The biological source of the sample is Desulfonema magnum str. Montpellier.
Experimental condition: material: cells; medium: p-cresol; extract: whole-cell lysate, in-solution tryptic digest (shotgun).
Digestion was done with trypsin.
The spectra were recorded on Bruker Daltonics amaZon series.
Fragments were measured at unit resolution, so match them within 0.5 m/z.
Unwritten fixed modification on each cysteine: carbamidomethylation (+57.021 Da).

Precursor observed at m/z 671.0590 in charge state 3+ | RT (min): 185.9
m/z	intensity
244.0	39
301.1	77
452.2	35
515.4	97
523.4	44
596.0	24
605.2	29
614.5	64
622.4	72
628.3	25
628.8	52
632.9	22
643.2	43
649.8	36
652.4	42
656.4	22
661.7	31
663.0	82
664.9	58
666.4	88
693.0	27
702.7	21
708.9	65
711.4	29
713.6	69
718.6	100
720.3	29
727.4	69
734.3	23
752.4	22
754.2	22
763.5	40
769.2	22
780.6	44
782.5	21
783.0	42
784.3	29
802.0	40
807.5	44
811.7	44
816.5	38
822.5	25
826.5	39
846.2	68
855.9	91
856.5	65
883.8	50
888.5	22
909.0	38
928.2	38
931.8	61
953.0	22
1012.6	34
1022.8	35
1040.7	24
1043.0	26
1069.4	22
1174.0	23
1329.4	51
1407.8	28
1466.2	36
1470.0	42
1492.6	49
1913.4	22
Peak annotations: {"515.4": "y5", "614.5": "y6 +V", "713.6": "y7 +V", "883.8": "y9 +AV", "1012.6": "y10 +E", "763.5": "y15++", "855.9": "b17++", "754.2": "y15-H2O++", "782.5": "y16-H2O++", "649.8": "y13++ or b13++"}
Peptide call: AMLNGVKTLAEAVVVTLGPK (85%)
Calculated monoisotopic mass: 2010.1547 Da
Source protein: Chaperonin GroEL (groL, A0A975BVW0)
Protein positions: 14-33
Taxon: Desulfonema magnum
Precursor neutral mass: 2010.155 Da
Peptide ends: one end was not made by the enzyme